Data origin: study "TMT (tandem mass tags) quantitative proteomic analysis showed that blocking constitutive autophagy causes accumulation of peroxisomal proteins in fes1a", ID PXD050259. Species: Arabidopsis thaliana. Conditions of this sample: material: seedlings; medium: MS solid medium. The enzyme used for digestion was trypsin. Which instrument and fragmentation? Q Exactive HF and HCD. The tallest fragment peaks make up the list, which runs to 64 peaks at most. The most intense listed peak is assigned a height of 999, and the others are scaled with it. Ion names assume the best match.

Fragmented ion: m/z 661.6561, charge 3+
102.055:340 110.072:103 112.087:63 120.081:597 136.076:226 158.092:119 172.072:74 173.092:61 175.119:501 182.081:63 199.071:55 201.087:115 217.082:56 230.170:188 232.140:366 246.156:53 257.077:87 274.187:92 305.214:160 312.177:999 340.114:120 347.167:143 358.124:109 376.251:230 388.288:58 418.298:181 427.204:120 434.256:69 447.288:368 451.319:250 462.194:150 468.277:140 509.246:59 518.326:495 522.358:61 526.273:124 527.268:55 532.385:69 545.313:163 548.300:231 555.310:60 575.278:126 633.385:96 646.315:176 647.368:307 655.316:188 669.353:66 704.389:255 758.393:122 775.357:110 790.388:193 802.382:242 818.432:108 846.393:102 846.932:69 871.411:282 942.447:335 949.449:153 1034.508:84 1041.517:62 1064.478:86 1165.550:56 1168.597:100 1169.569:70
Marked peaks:
175.119,y1 +R
312.177,y2 +H
427.204,y3 +D
526.273,y4 +V
655.316,y5 +E
802.382,y6 +F
949.449,y7 +F
1064.478,y8 +D
376.251,b1 +[TMTpro]-A
447.288,b2 +A
518.326,b3 +A
647.368,b4 +E
704.389,b5 +G
818.432,b6 +N
1034.508,b8 +TD
158.092,y1-NH3
509.246,y4-NH3
172.072,internal GN
173.092,internal AE-CO
199.071,internal TD-H2O
201.087,internal AE
217.082,internal TD
102.055,Imm-E
110.072,Imm-H
112.087,Imm-R-NH3
120.081,Imm-F
305.214,intact tag
Proposed peptide: [TMTpro]-AAAEGNTDFFEVDHR
Certainty: 99%
Modifications: a TMTpro tag on the N-terminus
Molecular formula: C80[13C]7H128N22[15N]2O29
Precursor error: +0.5 ppm
Bonds covered: 14 of 14